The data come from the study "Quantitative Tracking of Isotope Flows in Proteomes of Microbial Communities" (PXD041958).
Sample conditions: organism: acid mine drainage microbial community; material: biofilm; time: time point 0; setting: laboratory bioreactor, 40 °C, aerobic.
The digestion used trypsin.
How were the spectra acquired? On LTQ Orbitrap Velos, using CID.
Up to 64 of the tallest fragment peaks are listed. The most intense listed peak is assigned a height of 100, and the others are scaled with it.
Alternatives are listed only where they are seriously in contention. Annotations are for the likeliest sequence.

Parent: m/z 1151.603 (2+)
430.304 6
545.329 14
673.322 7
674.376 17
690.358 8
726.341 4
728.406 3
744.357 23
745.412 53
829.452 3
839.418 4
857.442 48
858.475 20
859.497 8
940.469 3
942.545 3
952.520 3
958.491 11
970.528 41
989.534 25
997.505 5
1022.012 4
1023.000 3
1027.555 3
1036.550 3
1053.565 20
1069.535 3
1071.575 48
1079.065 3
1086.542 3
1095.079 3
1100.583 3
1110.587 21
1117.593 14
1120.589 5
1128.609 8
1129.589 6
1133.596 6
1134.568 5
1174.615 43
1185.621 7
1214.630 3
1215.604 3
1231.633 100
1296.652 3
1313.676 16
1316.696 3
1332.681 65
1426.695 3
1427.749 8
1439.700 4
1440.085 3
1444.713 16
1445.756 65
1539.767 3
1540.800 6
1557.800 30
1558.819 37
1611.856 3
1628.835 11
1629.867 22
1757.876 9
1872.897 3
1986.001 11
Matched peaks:
430.304	y4
545.329	y5
673.322	b6
674.376	y6
726.341	b7-H2O
744.357	b7
745.412	y7
829.452	a8
857.442	b8
952.520	b9-H2O
970.528	b9
989.534	y9
1053.565	b10-H2O
1071.575	b10
1110.587	b11-H2O
1117.593	y10
1128.609	b11
1174.615	y11
1185.621	b12
1231.633	y12
1296.652	b13-NH3
1313.676	b13
1332.681	y13
1426.695	b14-H2O
1427.749	y14-H2O
1444.713	b14
1445.756	y14
1557.800	b15
1611.856	y16-H2O
1628.835	b16
1629.867	y16
1757.876	b17
1872.897	b18
1986.001	b19
Match: AMLEDIAILTGGQMIAEDLGLK
Match confidence: confident, 99%
Theoretical neutral mass: 2301.1960 Da
Measured neutral mass: 2301.191 Da
Order not fixed by the main ion series: A1-I6, G20-K22